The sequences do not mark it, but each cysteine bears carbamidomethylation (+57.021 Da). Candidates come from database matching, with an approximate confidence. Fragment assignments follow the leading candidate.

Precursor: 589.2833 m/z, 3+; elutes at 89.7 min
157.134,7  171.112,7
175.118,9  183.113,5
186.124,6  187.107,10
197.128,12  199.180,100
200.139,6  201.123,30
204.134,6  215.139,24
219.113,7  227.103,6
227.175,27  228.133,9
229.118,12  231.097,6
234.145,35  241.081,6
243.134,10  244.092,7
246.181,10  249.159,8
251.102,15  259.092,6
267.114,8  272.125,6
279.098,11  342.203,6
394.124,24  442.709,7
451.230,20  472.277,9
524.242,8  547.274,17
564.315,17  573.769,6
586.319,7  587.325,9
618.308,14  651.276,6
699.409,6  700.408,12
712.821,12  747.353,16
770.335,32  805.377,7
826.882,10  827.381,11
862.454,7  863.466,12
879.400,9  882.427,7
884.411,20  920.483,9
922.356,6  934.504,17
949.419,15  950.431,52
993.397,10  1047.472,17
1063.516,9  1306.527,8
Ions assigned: y2 +SK = 234.145; y5 +PTD = 547.274; y6 +A = 618.308; y7 +E = 747.353; y8 +H = 884.411; y8++ = 442.709; y9 +Y = 1047.472; y9++ = 524.242; y12++ +YDV = 712.821; y13++ +D = 770.335; y14++ +L = 826.882; b2 +LL = 227.175; b3 +D = 342.203; b7 = 882.427; a2 = 199.180; internal DYD = 394.124; y14++ 13C = 827.381
Suggested sequence: LLDYDVYHEAPTDSK
Match confidence: very high
Alternative assignments: none
Modifications: none; Molecular formula: C79H116N18O28; Theoretical neutral mass: 1764.8206 Da; Precursor mass error: +4.2 ppm; Bonds covered: 9 of 14; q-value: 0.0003; Protein: MEMO1 family protein aq_1336 (aq_1336, O67355); Residues: 351-365; Neutral mass: 1764.828 Da

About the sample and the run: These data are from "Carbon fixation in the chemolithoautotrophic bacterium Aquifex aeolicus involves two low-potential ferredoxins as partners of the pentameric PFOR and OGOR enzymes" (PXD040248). This sample is of Aquifex aeolicus origin. Conditions of this sample: strain: VF5; material: cells; medium: SME mineral medium with thiosulfate under H2/CO2; time: late exponential phase; extract: total protein extract (5% SDS), S-Trap digestion. For digestion, trypsin was used. Setup: Q Exactive, HCD.